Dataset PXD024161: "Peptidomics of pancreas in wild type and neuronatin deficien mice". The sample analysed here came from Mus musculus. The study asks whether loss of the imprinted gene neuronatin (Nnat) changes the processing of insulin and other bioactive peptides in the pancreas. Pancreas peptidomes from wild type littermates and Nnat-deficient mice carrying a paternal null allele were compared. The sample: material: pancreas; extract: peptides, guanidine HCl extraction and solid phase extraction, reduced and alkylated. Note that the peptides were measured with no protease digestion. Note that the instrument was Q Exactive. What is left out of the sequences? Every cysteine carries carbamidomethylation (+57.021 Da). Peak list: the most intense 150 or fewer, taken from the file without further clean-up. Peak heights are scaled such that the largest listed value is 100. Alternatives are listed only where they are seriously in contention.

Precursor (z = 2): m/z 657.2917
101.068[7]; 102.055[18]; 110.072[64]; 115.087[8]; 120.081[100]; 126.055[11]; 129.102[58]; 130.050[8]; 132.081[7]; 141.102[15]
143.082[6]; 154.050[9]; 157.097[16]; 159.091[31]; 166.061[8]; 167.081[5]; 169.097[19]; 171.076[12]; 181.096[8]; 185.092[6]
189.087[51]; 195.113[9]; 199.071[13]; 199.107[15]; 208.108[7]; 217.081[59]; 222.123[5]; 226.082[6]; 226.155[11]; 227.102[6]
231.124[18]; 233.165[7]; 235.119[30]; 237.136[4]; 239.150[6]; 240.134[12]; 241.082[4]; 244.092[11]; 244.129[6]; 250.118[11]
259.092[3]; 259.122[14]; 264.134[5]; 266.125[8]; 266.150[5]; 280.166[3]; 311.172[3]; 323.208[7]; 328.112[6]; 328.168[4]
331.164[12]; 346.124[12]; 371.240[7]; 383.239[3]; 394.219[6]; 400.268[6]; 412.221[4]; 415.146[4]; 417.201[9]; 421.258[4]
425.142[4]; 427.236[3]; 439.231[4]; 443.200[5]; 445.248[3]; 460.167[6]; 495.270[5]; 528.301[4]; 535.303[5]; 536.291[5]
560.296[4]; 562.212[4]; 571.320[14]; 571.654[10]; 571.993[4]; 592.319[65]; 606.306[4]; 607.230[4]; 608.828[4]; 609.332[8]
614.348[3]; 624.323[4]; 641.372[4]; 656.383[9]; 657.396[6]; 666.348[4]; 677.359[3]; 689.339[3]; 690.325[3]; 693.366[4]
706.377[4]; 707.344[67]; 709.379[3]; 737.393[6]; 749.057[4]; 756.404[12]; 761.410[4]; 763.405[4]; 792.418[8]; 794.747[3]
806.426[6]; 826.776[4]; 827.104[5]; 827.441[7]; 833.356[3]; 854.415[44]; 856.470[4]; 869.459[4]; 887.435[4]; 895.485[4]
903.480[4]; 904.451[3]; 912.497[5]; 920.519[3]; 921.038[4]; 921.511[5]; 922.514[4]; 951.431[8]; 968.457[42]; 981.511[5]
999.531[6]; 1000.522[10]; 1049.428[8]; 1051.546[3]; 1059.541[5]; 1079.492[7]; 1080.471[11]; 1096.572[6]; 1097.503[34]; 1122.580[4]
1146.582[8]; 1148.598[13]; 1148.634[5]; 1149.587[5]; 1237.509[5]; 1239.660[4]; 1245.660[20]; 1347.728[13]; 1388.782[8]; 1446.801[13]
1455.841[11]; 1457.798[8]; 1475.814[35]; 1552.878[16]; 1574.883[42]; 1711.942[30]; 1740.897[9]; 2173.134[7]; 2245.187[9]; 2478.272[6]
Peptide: SEENFDGNRVF [very high]
Chemical formula: C56H80N16O21; Monoisotopic mass: 1312.5684 Da; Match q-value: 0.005; Species: Mus musculus; Precursor neutral mass: 1312.569 Da
Peak annotations: 102.055 is imm. E | 120.081 is imm. F | 189.087 is a2 | 199.071 is b2-18 | 217.081 is b2 | 328.112 is b3-18 | 346.124 is b3 | 421.258 is y3 | 443.200 is int(DGNR) | 460.167 is b4 | 535.303 is y4 | 592.319 is y5 | 607.230 is b5 | 689.339 is y6-18 | 690.325 is y6-17 | 707.344 is y6 | 854.415 is y7 | 951.431 is y8-17 | 968.457 is y8 | 1049.428 is b9 | 1079.492 is y9-18 | 1080.471 is y9-17 | 1097.503 is y9